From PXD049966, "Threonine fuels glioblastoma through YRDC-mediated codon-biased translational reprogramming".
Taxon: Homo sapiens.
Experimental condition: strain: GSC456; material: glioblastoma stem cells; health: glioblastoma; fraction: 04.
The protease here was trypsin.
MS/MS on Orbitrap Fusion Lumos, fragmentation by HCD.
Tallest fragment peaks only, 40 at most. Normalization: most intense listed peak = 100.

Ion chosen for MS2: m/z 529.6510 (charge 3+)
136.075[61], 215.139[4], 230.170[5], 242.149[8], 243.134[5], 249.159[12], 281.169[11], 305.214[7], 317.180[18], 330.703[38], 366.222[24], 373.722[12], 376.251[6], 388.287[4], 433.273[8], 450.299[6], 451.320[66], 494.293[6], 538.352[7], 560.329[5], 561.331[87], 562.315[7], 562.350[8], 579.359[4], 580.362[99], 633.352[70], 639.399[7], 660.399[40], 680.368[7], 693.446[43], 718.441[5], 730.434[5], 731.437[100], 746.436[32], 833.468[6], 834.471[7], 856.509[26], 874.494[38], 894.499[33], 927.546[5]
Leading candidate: [TMTpro]-AGQVAYLEK[TMTpro] (very strong)
Chemical formula: C60[13C]14H121N13[15N]4O20
Precursor mass error: -0.8 ppm
Intensity explained: 63%
Backbone bonds with an ion: 8 of 8
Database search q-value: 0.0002
Precursor neutral mass: 1585.931 Da
Stretches of unproven order: none
Interpreted peaks:
| m/z | ion |
|---|---|
| 731.437 | b5+ |
| 580.362 | y2+ |
| 561.331 | b3+ |
| 451.320 | y1+ |
| 136.075 | imm. Y |
| 693.446 | y3+ |
| 660.399 | b4+ |
| 894.499 | b6+ |
| 856.509 | y4+ |
| 562.350 | y2-H2O+ |
| 433.273 | b2+ |
| 305.214 | tag ion |
| 376.251 | b1+ |
| 927.546 | y5+ |
| 243.134 | int. LE |
| 215.139 | int. LE-CO |